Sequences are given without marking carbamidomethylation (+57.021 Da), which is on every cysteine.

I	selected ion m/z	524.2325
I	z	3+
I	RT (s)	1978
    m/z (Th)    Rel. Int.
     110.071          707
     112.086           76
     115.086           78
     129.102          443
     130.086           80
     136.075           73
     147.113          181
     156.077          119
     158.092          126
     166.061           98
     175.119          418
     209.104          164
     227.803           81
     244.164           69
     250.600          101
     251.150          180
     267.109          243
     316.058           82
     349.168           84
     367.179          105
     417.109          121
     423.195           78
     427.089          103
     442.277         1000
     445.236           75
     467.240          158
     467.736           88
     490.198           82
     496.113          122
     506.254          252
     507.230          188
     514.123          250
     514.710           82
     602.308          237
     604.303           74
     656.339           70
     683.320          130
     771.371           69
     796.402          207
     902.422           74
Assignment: GSGGDSAHGGPEATASGR
Probability: 60%
Lower-ranked matches: DYVMEDDVNMAIR (prob. 5%)
More than one peptide fits the precursor and some of the fragments.
Neutral mass: 1569.676 Da
Peak annotations (best match): {"y(1)": 175.12, "y(10)": 902.42, "y(1)-NH3": 158.09, "y(8)-NH3": 771.37, "imm H": 110.07, "imm R-NH3": 112.09}

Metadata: The sample was prepared from Mus musculus. FASP digestion (TCEP reduction, iodoacetamide alkylation, trypsin/LysC), C18 StageTip desalting; nanoLC on 50 cm C18 column, 150 min gradient, Orbitrap Exploris 480, data-dependent HCD acquisition, label-free quantification. Proteins were subjected to digestion with trypsin. Fragmentation: HCD; instrument: Orbitrap Exploris 480.